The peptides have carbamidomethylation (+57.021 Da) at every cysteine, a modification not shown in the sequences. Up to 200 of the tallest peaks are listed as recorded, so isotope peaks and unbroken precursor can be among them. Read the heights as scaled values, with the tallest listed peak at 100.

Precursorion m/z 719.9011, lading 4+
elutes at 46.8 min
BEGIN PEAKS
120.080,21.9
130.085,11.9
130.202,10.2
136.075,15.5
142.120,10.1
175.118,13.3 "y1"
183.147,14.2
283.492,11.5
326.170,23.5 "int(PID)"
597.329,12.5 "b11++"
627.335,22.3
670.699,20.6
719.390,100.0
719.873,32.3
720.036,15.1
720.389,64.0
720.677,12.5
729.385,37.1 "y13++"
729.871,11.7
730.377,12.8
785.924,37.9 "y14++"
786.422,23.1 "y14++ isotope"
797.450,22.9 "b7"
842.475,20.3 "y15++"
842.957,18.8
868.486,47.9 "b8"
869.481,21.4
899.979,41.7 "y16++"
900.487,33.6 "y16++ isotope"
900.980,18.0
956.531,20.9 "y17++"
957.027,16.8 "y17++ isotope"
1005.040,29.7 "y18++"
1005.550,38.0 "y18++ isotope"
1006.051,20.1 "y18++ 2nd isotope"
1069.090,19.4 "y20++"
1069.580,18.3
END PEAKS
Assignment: RIEELVGAPIDIISTGPDRNETIVLR [90%]
Modified residues: none
Monoisotopic mass: 2875.5767 Da
Matched intensity: 50%
Cleavages seen: 9 of 25
Residues whose order the peaks leave open: R1-V6, S14-L25

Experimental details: Enzyme used for proteolysis: trypsin. The measurements used Orbitrap Exploris 480 as the mass spectrometer and HCD for fragmentation.